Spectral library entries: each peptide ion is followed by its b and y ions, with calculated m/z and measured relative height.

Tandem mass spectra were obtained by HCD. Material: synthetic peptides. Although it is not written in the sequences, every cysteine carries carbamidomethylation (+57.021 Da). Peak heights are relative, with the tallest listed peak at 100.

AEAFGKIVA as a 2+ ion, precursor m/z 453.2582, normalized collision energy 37
189.123	8	y2
201.087	100	b2
272.124	23	b3
302.207	2	y3
302.658	1	b6++
317.700	2	y6++
419.193	3	b4
430.302	3	y4
476.214	3	b5
487.324	12	y5
604.309	4	b6
634.392	4	y6
705.429	2	y7
717.393	9	b7
816.461	1	b8
834.472	1	y8

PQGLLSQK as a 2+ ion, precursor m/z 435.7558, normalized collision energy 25
147.113	29	y1
226.119	54	b2
275.171	5	y2
283.140	6	b3
362.203	19	y3
387.229	5	y7++
396.224	10	b4
475.287	6	y4
509.308	8	b5
588.372	4	y5
596.340	7	b6
645.393	100	y6
724.399	4	b7
773.452	41	y7

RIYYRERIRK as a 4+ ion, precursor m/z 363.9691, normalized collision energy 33
147.113	10	y1
270.192	100	b2
286.703	8	y4++
303.214	8	y2
340.874	4	y7+++
346.526	20	b7+++
351.224	10	y5++
376.714	10	b5++
395.228	8	y8+++
416.298	11	y3
432.923	25	y9+++
433.256	85	b3
436.255	15	b9+++
441.235	17	b6++
519.286	6	b7++
575.828	27	b8++
592.338	8	y8++
596.319	13	b4
648.880	5	y9++
881.463	5	b6

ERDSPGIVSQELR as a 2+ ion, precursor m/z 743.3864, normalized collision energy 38
175.119	95	y1
286.151	21	b2
288.203	100	y2
401.178	39	b3
417.246	6	y3
427.722	8	b8++
488.210	16	b4
499.785	5	y9++
545.304	7	y4
632.336	33	y5
642.284	17	b6
678.865	46	y12++
731.405	35	y6
755.368	31	b7
844.489	10	y7
854.437	25	b8
901.510	29	y8
941.469	11	b9
998.563	80	y9
1069.527	17	b10
1085.595	55	y10
1198.570	42	b11
1200.622	35	y11
1311.654	3	b12

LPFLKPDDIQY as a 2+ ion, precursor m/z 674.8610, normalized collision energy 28
182.081	32	y1
211.144	28	b2
310.140	43	y2
358.213	33	b3
423.224	3	y3
463.753	30	b8++
471.297	18	b4
496.258	1	y8++
520.295	21	b9++
584.324	75	b10++
599.392	21	b5
618.319	52	y10++
750.330	21	y6
811.471	8	b7
878.425	20	y7
926.498	48	b8
991.509	18	y8
1039.582	100	b9
1138.578	35	y9
1167.641	26	b10
1235.631	10	y10

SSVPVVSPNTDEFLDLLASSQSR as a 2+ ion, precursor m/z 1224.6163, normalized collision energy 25
175.119	4	y1
262.151	3	y2
274.140	2	b3
371.193	6	b4
390.210	3	y3
470.261	14	b5
477.242	6	y4
564.274	14	y5
569.329	10	b6
635.311	21	y6
656.361	9	b7
748.395	11	y7
861.479	8	y8
896.939	13	y16++
940.455	11	y17++
976.506	9	y9
989.989	7	y18++
1088.050	100	y20++
1089.590	7	y10
1137.584	5	y21++
1236.658	4	y11
1365.701	4	y12
1480.728	3	y13
1792.871	24	y16
1879.903	21	y17
1978.972	4	y18